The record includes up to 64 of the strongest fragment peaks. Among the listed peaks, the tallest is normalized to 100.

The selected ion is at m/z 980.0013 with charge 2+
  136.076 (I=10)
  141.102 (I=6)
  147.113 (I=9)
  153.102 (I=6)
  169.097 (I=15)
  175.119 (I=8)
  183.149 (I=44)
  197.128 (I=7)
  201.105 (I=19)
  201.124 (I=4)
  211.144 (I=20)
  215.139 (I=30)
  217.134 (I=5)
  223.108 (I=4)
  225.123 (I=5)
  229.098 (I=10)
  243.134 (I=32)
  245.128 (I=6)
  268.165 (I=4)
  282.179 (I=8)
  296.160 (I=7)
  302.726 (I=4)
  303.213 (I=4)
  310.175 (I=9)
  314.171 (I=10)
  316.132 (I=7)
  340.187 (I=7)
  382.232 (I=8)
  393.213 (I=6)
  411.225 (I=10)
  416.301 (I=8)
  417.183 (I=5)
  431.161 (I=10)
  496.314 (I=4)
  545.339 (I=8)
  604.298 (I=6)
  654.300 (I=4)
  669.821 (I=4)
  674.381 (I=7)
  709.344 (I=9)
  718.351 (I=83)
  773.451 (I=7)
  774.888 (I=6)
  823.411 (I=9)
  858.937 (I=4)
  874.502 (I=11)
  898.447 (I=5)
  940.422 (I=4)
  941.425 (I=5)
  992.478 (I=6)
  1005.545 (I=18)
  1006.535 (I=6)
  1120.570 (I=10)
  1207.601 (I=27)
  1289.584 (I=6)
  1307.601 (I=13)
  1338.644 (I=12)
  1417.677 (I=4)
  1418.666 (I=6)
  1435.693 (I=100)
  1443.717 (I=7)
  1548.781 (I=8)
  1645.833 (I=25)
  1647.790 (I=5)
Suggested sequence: ELAPLPMSDMTVEELRK (confidence 0.99)
Mods: none | Chemical formula: C84H143N21O28S2 | Theoretical neutral mass: 1957.9853 Da | Intensity explained: 78% | Backbone bonds with an ion: 15 of 16 | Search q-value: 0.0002 | Source protein: Protein vem-1 (vem-1, Q7YZW5) | Protein positions: 41-57 | Taxon: Caenorhabditis elegans
Annotated peaks: 141.102: internal-AP-CO; 147.113: y1; 169.097: internal-AP; 183.149: internal-PL-CO; 201.124: internal-TV; 211.144: internal-PL; 215.139: a2; 225.123: b2-H2O; 243.134: b2; 282.179: internal-LAP; 296.160: b3-H2O; 303.213: y2; 314.171: b3; 316.132: internal-PMS; 393.213: b4-H2O; 411.225: b4; 416.301: y3; 431.161: internal-PMSD; 545.339: y4; 604.298: y10++; 669.821: y11++; 674.381: y5; 709.344: y12-H2O++; 718.351: y12++; 773.451: y6; 774.888: y13++; 823.411: y14++; 858.937: y15++; 874.502: y7; 898.447: b16-NH3++; 1005.545: y8; 1120.570: y9; 1207.601: y10; 1338.644: y11; 1417.677: y12-H2O; 1418.666: y12-NH3; 1435.693: y12; 1548.781: y13; 1645.833: y14

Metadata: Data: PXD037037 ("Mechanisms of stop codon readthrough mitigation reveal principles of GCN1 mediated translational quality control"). Species listed for the study: Caenorhabditis elegans and Homo sapiens. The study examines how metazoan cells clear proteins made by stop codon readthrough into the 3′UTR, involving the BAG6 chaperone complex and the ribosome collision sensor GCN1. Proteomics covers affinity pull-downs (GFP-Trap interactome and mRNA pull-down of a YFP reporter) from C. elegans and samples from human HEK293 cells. The protease used was trypsin. These are HCD spectra acquired on Q Exactive HF.